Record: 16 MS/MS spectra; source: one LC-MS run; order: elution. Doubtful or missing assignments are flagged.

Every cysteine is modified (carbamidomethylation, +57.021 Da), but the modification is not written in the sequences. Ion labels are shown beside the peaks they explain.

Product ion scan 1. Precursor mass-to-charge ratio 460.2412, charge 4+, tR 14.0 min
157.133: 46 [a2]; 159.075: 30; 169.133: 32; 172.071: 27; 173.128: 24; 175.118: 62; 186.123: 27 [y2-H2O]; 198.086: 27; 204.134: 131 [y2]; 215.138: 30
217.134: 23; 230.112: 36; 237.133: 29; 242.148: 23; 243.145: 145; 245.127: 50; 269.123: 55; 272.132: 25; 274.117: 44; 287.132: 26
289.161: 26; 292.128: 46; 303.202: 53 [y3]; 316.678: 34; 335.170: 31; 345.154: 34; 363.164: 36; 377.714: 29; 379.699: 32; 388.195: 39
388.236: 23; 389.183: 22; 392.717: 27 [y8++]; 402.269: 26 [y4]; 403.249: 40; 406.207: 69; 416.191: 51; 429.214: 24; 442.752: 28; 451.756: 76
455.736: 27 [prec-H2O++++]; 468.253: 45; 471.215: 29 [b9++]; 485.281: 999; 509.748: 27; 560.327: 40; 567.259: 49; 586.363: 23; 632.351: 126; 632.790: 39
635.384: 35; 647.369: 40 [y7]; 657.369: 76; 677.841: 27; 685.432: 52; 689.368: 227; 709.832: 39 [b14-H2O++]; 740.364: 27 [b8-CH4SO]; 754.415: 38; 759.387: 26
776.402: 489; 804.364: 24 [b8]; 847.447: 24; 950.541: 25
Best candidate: ALRM(ox)SGGDHIHSGTVVGK
ID confidence: highly likely
Elemental formula: C76H128N26O25S
Calculated monoisotopic mass: 1836.9265 Da
Observed mass: 1836.936 Da
Residues whose order the peaks leave open: A1-D8, S12-T14, G17-K18

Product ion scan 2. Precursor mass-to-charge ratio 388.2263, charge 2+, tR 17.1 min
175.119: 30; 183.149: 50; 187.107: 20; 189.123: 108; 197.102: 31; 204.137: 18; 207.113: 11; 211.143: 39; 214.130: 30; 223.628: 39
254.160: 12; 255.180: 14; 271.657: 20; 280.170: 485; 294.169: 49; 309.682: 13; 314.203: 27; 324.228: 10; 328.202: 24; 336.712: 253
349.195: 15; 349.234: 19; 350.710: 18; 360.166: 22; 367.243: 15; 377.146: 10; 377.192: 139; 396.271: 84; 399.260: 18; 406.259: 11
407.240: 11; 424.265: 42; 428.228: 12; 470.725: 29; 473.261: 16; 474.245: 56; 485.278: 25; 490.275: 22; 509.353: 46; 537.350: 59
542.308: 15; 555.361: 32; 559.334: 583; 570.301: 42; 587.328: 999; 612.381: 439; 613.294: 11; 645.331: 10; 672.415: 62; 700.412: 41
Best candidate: no reliable match
Observed mass: 774.438 Da

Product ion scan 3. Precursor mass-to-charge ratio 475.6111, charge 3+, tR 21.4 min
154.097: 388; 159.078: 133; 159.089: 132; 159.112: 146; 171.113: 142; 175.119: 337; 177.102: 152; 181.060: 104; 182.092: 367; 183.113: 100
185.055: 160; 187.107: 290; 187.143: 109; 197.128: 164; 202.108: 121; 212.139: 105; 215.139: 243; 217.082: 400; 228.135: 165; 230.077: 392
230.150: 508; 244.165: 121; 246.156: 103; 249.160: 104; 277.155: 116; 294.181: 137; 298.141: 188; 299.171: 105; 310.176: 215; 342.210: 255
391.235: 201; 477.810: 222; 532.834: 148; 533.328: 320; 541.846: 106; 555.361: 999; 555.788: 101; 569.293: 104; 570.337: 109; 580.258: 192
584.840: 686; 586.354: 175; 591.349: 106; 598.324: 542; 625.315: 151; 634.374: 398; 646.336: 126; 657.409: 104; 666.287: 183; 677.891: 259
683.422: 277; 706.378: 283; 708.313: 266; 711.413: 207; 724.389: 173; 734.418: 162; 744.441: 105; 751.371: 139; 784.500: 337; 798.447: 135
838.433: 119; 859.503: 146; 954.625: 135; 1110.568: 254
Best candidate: no confident match
Observed mass: 1423.811 Da

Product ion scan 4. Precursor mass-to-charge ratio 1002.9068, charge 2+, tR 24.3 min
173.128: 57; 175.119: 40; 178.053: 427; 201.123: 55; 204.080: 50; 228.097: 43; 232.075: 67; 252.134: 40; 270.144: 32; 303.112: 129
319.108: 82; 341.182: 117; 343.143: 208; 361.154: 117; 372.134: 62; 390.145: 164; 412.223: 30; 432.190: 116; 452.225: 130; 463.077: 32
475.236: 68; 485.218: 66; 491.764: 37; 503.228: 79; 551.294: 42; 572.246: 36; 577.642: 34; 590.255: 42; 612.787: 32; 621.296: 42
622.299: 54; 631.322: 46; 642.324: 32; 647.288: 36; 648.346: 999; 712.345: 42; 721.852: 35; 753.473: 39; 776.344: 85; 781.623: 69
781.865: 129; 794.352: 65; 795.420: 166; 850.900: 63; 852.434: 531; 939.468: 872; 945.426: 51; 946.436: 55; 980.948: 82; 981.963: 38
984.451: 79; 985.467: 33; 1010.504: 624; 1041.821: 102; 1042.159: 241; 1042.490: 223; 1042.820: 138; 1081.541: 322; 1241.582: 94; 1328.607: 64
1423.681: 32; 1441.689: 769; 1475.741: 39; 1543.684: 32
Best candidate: unassigned
Observed mass: 2003.799 Da

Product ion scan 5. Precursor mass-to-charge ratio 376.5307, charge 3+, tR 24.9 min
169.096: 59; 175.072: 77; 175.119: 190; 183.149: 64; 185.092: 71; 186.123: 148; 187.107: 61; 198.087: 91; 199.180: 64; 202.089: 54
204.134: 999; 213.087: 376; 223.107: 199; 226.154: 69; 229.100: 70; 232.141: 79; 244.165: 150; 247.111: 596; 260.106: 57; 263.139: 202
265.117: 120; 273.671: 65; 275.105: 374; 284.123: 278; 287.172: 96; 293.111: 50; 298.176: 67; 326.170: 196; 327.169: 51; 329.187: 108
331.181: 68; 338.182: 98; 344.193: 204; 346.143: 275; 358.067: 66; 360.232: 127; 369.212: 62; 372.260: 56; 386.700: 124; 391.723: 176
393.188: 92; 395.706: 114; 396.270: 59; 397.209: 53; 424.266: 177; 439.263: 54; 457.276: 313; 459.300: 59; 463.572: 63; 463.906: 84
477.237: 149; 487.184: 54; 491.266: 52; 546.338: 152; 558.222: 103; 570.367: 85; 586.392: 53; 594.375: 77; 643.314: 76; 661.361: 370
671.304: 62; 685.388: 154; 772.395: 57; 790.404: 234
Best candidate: no peptide assigned
Observed mass: 1126.570 Da

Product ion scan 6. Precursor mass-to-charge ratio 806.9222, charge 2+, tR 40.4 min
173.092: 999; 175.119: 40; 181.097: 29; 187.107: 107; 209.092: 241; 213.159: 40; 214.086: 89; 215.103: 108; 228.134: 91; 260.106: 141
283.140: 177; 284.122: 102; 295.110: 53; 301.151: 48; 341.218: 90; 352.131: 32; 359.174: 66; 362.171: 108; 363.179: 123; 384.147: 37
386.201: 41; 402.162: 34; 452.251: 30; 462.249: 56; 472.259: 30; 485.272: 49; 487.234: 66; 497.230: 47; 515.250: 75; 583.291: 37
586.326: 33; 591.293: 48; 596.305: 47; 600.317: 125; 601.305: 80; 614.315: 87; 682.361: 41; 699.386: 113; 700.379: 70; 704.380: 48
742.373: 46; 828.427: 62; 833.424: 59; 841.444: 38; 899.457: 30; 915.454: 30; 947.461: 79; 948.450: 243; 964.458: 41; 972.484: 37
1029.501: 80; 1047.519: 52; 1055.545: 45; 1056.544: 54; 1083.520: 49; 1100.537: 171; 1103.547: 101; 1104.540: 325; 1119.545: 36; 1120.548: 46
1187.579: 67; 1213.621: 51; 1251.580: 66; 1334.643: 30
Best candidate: no reliable match
Observed mass: 1611.830 Da

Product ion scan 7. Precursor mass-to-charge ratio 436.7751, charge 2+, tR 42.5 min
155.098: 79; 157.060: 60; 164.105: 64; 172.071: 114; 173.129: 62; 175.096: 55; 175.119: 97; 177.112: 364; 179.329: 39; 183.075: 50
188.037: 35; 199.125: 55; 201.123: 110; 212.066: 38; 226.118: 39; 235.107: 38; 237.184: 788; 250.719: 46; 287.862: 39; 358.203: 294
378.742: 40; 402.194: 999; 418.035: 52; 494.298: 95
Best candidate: unassigned
Observed mass: 871.536 Da

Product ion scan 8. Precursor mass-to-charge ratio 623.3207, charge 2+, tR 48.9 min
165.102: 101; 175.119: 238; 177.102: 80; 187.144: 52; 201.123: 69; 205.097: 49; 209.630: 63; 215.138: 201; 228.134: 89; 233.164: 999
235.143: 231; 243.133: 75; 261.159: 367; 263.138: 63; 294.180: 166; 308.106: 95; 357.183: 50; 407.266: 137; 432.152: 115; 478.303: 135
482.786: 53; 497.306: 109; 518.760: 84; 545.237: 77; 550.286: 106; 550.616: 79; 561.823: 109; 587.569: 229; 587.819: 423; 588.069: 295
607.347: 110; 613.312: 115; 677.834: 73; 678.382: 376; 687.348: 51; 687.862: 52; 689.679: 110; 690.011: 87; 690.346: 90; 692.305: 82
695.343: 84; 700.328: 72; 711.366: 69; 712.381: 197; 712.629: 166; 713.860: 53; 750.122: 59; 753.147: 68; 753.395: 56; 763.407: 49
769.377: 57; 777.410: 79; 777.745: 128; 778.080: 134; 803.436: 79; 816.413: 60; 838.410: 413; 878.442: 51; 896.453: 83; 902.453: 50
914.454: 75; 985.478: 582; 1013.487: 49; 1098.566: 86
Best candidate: unknown
Observed mass: 1244.627 Da

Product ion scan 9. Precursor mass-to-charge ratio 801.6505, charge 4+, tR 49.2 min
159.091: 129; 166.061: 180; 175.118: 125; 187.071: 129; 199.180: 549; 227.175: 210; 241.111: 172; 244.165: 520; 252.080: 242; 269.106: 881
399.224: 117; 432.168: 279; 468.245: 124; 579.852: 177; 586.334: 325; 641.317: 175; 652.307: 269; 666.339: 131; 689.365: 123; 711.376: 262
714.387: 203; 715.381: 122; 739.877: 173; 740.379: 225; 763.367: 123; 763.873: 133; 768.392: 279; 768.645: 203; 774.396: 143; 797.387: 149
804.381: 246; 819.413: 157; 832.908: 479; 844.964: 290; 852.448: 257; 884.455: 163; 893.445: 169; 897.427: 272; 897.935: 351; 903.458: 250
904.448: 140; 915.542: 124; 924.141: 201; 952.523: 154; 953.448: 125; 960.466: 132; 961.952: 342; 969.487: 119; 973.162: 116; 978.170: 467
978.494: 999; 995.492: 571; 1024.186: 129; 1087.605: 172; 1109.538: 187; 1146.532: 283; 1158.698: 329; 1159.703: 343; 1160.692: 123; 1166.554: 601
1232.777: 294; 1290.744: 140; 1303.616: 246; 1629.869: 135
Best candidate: no confident match
Observed mass: 3202.573 Da

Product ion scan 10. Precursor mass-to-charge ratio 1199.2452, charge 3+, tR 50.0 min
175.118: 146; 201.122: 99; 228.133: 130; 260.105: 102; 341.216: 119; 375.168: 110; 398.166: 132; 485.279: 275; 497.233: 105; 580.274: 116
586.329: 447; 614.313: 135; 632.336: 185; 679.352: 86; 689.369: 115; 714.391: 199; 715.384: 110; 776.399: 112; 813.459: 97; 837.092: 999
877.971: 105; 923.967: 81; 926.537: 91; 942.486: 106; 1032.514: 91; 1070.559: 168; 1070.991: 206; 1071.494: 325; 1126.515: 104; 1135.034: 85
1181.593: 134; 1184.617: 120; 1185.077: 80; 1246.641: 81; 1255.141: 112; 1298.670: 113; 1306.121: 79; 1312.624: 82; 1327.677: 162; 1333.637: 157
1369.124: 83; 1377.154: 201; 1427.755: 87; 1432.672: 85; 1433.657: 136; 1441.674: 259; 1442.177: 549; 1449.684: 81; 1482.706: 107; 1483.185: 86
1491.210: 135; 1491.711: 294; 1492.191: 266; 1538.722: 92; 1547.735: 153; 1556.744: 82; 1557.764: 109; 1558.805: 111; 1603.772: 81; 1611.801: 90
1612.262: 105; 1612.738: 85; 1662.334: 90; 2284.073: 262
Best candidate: unidentified
Observed mass: 3594.714 Da

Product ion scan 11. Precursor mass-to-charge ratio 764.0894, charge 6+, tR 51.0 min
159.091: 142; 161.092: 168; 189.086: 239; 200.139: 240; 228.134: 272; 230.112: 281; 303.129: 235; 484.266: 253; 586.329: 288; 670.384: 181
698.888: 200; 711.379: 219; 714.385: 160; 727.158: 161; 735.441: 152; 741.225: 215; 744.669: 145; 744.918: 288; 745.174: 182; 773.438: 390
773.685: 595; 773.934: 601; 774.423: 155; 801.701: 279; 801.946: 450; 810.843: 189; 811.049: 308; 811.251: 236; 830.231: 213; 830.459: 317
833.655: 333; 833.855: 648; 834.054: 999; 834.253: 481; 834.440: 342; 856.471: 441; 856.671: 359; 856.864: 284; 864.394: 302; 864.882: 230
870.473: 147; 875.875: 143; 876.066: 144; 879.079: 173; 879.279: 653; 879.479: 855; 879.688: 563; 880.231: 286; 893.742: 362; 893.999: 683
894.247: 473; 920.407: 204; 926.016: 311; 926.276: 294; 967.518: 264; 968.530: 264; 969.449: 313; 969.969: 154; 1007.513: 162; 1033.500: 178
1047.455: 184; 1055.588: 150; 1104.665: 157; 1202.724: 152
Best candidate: not identified
Observed mass: 4578.493 Da

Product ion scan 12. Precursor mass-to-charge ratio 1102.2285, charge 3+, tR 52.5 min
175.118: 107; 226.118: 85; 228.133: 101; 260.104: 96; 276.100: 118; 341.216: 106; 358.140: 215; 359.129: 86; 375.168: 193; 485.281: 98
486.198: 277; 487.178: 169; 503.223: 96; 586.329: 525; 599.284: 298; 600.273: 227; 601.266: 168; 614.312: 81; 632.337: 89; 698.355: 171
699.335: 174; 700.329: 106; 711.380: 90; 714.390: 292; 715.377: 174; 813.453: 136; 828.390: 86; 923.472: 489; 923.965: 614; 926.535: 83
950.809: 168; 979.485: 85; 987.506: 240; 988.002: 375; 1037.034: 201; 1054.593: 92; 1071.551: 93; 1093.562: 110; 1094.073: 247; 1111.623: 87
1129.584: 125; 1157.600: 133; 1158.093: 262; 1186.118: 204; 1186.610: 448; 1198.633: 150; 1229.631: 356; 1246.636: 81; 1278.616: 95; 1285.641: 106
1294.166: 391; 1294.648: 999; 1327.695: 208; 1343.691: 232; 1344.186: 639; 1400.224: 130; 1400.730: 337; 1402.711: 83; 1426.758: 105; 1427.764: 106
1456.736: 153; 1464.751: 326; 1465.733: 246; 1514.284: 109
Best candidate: unknown
Observed mass: 3303.664 Da

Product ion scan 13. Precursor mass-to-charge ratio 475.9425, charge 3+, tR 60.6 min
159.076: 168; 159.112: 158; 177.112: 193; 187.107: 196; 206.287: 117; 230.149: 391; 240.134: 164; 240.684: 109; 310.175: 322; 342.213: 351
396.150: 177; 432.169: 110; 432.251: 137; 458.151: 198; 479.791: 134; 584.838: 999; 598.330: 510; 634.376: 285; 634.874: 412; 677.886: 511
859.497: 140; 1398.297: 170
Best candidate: unassigned
Observed mass: 1424.806 Da

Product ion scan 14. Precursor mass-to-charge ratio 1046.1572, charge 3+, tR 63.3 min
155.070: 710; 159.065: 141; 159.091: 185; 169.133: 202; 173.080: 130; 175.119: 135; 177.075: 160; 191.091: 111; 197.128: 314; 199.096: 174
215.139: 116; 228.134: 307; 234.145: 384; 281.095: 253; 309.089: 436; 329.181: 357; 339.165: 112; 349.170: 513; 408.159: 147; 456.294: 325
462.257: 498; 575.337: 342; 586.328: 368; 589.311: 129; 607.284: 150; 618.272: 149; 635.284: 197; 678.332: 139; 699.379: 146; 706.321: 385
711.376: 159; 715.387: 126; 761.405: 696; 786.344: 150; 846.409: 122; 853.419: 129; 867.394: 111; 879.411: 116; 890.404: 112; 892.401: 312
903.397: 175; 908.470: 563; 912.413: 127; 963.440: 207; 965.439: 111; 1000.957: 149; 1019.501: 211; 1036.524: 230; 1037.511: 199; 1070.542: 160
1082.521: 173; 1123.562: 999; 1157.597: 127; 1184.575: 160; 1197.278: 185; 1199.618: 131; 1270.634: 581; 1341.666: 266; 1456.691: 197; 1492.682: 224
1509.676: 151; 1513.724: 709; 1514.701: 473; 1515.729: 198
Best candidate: not identified
Observed mass: 3135.450 Da

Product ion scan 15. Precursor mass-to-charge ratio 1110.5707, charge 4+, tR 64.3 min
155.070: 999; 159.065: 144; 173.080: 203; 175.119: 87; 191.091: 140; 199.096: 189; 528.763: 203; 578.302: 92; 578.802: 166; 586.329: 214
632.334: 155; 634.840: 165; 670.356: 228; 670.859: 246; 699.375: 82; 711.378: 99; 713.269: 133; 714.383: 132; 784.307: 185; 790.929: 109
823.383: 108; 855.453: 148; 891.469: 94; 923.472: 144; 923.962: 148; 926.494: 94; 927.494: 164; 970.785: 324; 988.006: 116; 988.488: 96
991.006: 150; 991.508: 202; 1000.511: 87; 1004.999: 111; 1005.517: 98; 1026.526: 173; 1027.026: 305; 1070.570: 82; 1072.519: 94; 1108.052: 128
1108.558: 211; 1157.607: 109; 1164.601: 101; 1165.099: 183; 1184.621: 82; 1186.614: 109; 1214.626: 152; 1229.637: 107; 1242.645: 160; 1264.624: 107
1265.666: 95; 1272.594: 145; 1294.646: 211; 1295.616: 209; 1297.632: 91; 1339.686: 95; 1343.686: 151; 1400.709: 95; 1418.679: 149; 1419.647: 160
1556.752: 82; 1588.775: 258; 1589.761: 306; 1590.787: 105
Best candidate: no confident match
Observed mass: 4438.254 Da

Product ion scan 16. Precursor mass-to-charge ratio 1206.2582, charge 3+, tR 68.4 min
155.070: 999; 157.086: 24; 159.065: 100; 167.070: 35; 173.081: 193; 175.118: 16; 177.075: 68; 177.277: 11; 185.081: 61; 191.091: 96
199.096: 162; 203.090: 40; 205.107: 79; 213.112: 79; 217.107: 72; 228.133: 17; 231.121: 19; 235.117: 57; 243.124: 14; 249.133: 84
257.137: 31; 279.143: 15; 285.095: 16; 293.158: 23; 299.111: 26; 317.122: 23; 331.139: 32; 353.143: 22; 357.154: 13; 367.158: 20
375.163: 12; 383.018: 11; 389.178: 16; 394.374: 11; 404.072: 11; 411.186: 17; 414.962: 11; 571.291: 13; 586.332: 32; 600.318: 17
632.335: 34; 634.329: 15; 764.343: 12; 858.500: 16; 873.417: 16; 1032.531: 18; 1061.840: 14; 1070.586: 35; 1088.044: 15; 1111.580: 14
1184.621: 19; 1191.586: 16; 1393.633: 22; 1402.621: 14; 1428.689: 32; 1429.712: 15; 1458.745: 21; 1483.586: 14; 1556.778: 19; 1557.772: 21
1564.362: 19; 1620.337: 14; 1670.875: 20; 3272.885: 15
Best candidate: no peptide assigned
Observed mass: 3615.753 Da

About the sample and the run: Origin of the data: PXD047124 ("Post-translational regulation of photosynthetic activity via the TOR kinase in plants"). Origin (species): Nicotiana benthamiana. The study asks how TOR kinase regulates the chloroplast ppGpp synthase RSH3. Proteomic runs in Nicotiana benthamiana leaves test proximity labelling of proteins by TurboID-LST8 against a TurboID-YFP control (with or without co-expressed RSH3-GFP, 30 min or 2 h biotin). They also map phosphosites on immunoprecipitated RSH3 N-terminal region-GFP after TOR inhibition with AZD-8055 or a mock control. Sample conditions: material: leaf; treatment: vehicle (DMSO). Protein cleavage by trypsin. Spectra were acquired by HCD fragmentation; the instrument was Q Exactive.